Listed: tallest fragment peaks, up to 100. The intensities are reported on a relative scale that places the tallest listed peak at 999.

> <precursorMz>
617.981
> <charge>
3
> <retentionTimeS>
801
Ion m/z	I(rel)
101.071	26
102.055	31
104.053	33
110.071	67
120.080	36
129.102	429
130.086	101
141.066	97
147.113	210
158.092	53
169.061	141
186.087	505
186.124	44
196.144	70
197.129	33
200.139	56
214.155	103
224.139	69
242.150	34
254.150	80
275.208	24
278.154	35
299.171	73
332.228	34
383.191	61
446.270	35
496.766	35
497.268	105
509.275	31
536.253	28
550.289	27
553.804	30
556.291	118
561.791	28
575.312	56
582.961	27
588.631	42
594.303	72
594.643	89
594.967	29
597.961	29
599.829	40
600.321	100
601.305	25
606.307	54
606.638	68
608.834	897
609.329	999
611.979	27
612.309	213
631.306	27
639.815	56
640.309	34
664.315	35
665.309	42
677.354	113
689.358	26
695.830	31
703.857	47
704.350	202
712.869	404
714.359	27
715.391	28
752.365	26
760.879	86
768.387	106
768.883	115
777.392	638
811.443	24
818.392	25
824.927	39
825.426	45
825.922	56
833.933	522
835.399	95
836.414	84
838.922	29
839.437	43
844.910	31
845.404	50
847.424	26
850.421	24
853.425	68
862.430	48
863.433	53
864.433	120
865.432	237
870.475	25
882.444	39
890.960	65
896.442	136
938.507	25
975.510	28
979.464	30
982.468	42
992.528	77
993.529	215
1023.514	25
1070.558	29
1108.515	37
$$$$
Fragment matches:
- 102.055: immonium E
- 104.053: immonium M
- 120.080: immonium F
- 129.102: y1-H2O
- 130.086: y1-NH3
- 147.113: y1
- 158.092: a2
- 169.061: b2-NH3
- 186.087: b2
- 186.124: int. GK
- 275.208: y2
- 299.171: b3
- 332.228: y3
- 446.270: y4
- 509.275: b9^2+
- 536.253: int. KFME
- 556.291: y14^3+
- 575.312: y5
- 594.303: y15^3+
- 594.643: y15^3+ 13C
- 611.979: parent-H2O^3+
- 612.309: parent-NH3^3+
- 677.354: y11^2+
- 703.857: y12-H2O^2+
- 704.350: y6
- 712.869: y12^2+
- 768.387: y13-H2O^2+
- 768.883: y13-NH3^2+
- 777.392: y13^2+
- 824.927: y14-H2O^2+
- 825.426: y14-NH3^2+
- 825.922: y14-NH3^2+ 13C
- 833.933: y14^2+
- 835.399: y7
- 844.910: b15-NH3^2+
- 853.425: b15^2+
- 870.475: b8
- 882.444: y15-NH3^2+
- 890.960: y15^2+
- 982.468: y8
Match: ANLEASRKFMEENGKK (0.90)
Molecular formula: C78H130N24O26S; Share of listed intensity explained: 50%; Protein: Peptidyl-prolyl cis-trans isomerase (Amuc_1282, B2URM2); Location: 120-135; Taxon: Akkermansia muciniphila; Observed mass: 1850.921 Da; Order not shown by the fragments: S6-K8

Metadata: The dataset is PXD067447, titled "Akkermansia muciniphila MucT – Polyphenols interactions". The material is from Akkermansia muciniphila ATCC BAA-835. Sample details: strain: MucT (ATCC BAA-835); material: cells; medium: basal medium; treatment: vehicle control; time: 21 h. Cleavage enzyme: trypsin. These are HCD spectra acquired on Orbitrap Exploris 480.